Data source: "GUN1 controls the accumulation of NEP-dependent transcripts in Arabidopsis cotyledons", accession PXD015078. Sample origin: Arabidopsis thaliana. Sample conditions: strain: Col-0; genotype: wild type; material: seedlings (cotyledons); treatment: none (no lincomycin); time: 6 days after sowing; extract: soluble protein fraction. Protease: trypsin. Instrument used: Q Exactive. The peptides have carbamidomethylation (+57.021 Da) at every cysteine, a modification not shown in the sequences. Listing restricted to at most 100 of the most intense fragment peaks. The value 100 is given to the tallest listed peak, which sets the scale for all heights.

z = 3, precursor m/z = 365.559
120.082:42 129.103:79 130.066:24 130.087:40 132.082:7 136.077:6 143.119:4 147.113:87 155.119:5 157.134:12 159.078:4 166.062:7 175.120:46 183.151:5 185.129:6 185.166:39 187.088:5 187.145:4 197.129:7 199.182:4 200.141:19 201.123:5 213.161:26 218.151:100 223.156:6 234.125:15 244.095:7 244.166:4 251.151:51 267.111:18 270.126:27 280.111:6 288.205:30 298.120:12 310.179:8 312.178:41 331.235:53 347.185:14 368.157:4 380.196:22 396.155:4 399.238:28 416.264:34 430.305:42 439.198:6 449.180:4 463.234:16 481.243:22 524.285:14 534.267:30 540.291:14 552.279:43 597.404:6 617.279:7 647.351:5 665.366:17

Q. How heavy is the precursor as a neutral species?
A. First m/z − 1.00728, then × 3: 1093.655 Da.

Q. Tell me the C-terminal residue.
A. K, that is, lysine.

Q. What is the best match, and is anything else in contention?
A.
1. LHETALVIAK: 99%

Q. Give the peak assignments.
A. 218.151 is y2, 147.113 is y1, 129.103 is y1-H2O, 331.235 is y3, 251.151 is b2, 552.279 is b5, 430.305 is y4, 130.087 is y1-NH3, 185.166 is int LV-CO, 534.267 is b5-H2O, 213.161 is int LV, 481.243 is b4, 380.196 is b3, 200.141 is y2-H2O, 267.111 is int HE, 665.366 is b6, 463.234 is b4-H2O, 524.285 is a5, 157.134 is int AL-CO, 597.404 is y6-NH3, 439.198 is int HETA, 185.129 is int AL, 223.156 is a2, 201.123 is y2-NH3, 647.351 is b6-H2O, 368.157 is int HET

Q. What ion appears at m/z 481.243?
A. For m/z 481.243, the assignment is b4: the first 4 residues (LHET), charge 1+.